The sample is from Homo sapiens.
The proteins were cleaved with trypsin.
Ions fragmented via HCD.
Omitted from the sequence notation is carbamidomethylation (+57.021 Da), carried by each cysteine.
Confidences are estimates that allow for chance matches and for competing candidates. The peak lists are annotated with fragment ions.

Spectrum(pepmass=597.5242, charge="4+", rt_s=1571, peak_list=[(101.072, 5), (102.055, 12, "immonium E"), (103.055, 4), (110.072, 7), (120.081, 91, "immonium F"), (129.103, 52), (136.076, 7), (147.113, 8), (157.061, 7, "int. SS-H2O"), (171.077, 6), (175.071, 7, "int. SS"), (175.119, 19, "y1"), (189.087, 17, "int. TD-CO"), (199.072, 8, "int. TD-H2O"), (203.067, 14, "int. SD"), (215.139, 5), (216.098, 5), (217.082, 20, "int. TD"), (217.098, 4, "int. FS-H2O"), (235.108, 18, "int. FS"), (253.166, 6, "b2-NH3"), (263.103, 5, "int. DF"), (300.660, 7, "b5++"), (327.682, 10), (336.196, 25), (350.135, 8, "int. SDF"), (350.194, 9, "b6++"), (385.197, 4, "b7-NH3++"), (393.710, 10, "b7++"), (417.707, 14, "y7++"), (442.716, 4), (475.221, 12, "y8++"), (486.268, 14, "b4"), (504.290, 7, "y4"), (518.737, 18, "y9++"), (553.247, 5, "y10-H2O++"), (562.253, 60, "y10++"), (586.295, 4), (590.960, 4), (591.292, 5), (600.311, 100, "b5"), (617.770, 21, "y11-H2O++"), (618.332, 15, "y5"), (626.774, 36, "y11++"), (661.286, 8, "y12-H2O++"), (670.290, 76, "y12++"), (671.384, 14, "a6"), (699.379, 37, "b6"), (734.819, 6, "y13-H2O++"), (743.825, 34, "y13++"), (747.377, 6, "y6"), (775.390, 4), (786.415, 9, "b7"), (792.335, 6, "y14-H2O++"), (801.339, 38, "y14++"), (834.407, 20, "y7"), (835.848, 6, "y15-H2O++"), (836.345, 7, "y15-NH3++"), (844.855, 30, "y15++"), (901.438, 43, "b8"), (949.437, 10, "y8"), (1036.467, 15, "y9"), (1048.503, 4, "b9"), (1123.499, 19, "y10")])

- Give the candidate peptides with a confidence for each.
  LRTDNVSDFSESSDSENSNKR, probability 99%

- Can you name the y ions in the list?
  y1, y4, y5, y6, y7, y8, y9, y10, y11, y12, y13, y14 and y15.

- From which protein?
  Probable JmjC domain-containing histone demethylation protein 2C (JMJD1C, Q15652), residues 367 to 387.

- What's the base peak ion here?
  m/z 600.311 is b5: the first 5 residues (LRTDN), charge 1+.

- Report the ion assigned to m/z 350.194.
  The peak at m/z 350.194 belongs to b6++, i.e. the first 6 residues (LRTDNV), charge 2+.